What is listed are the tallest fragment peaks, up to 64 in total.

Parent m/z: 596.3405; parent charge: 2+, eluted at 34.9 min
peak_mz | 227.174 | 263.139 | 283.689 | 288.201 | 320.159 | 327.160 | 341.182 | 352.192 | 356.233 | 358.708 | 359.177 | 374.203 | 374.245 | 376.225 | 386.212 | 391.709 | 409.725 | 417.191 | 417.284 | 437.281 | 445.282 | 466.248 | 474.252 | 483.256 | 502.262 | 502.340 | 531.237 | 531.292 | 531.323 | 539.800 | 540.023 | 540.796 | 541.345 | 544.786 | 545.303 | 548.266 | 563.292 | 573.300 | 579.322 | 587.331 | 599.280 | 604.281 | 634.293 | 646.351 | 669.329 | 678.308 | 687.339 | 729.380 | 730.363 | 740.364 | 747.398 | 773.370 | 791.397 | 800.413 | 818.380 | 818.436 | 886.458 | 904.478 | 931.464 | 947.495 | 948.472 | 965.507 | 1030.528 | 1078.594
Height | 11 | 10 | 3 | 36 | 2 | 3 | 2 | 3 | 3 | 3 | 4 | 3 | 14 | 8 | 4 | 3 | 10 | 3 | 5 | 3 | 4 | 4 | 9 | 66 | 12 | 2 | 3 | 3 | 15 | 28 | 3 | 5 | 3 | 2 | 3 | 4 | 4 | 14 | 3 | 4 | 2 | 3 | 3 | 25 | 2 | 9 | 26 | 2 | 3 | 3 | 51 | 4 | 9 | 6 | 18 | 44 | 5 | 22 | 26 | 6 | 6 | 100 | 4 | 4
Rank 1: IIFATDKDLR (0.99)
Modifications: none
Precursor error: +0.4 ppm
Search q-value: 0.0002
Identified fragments:
| m/z | ion |
|---|---|
| 227.174 | b2 |
| 288.201 | y2 |
| 320.159 | int(FAT) |
| 356.233 | b3-H2O |
| 374.203 | y6^2+ |
| 374.245 | b3 |
| 409.725 | y7^2+ |
| 417.284 | a4 |
| 445.282 | b4 |
| 474.252 | y8-H2O^2+ |
| 483.256 | y8^2+ |
| 531.292 | y9-NH3^2+ |
| 531.323 | y4 |
| 539.800 | y9^2+ |
| 587.331 | precursor-H2O^2+ |
| 646.351 | y5 |
| 729.380 | y6-H2O |
| 730.363 | y6-NH3 |
| 747.398 | y6 |
| 800.413 | y7-H2O |
| 818.436 | y7 |
| 886.458 | b8-H2O |
| 904.478 | b8 |
| 947.495 | y8-H2O |
| 948.472 | y8-NH3 |
| 965.507 | y8 |
| 1078.594 | y9 |

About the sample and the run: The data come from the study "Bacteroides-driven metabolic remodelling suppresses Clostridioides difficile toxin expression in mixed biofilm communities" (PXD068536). Sample from Phocaeicola dorei CL02T00C15. The sample: strain: CL02T00C15; medium: SAB+ broth. The digesting enzyme was trypsin. The data come from timsTOF Pro.